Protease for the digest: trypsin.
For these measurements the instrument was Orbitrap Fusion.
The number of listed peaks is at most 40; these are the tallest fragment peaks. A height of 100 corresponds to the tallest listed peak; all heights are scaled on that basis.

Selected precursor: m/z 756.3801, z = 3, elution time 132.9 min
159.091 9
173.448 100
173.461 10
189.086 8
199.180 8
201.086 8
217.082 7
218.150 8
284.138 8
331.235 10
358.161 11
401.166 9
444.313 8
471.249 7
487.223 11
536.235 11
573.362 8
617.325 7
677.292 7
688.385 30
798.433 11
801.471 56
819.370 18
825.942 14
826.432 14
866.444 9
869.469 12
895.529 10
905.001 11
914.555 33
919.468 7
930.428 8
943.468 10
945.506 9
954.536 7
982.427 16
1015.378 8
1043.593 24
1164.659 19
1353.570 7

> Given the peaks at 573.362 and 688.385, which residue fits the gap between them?
The spacing comes out at 115.023. That corresponds to aspartate (D), residue mass 115.027.

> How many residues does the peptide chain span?
Peptide length = 18 residues.

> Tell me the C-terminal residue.
Lysine (K).

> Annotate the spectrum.
218.150  y2
331.235  y3
444.313  y4
573.362  y5
688.385  y6
801.471  y7
914.555  y8
1043.593  y9
866.444  y14++
536.235  b4
819.370  b6
982.427  b7
1353.570  b10
677.292  b10++
284.138  int. PW
358.161  int. LDE
159.091  imm(W)

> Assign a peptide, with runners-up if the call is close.
YKDEPWYNQEILDEILAK
Est. probability: 0.99